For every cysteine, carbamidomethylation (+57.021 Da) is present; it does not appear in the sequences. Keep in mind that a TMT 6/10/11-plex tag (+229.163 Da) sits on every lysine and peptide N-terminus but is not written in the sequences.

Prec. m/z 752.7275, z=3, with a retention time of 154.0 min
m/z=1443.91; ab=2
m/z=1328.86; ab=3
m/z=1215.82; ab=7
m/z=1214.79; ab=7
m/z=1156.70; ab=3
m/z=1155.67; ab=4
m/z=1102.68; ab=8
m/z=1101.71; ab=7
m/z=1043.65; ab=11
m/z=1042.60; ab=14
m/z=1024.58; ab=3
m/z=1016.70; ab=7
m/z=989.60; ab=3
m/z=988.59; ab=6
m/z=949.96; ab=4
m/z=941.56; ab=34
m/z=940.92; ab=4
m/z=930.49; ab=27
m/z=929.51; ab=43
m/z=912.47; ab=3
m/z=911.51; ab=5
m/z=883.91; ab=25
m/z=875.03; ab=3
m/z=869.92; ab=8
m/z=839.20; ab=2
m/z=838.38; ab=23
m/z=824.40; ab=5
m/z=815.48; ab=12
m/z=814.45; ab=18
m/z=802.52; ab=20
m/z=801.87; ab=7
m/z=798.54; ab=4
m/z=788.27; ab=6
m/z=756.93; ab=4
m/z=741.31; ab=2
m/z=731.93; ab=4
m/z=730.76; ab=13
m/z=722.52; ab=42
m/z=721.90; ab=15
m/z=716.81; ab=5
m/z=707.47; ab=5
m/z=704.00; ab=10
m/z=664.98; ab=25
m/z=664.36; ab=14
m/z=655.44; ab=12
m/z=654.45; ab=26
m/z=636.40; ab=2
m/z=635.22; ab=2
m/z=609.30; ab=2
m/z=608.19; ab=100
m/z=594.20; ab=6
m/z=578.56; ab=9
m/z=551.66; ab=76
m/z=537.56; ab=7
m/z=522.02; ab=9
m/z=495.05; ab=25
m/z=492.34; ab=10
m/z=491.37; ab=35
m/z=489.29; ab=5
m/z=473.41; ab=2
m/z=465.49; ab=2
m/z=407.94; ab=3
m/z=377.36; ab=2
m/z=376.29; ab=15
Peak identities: y1 +K 376.29 | y2 +D 491.37 | y3 +Y 654.45 | y4 +C 814.45 | y4++ 407.94 | y5 +D 929.51 | y6 +L 1042.60 | y6++ 522.02 | y7 +L 1155.67 | y7++ 578.56 | y11++ 824.40 | b6 988.59 | b6++ 495.05 | b7 +I 1101.71 | b7++ 551.66 | b8 +L 1214.79 | b8++ 608.19 | b9++ +L 664.36 | b10++ +D 721.90 | b12++ +CY 883.91 | b13++ +D 940.92 | y2-H2O 473.41 | y5-H2O 911.51 | y6-H2O 1024.58 | y1 isotope 377.36 | y2 isotope 492.34 | y3 isotope 655.44 | y4 isotope 815.48 | y5 isotope 930.49 | b6 isotope 989.60 | y6 isotope 1043.65 | y7 isotope 1156.70
Proposed sequence: HLESYEILLDCYDK
ID confidence: 99%
Elemental formula: C96[13C]8H160N20[15N]2O31S; Calculated mass: 2255.1550 Da; Error: +2.5 ppm; Explained intensity: 66%; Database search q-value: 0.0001; Protein: WASH complex subunit 4 (WASHC4, Q2M389); Location: 649-662; Species: Homo sapiens; Neutral mass: 2255.161 Da; Stretches of unproven order: H1-E3, S4-E6

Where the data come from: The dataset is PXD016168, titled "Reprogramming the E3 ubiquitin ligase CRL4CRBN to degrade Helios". The sample was obtained from Homo sapiens. Proteins were proteolysed with trypsin. Instrument = Orbitrap Fusion Lumos; fragmentation = CID. Fragment masses are of low resolution, good to about 0.5 m/z.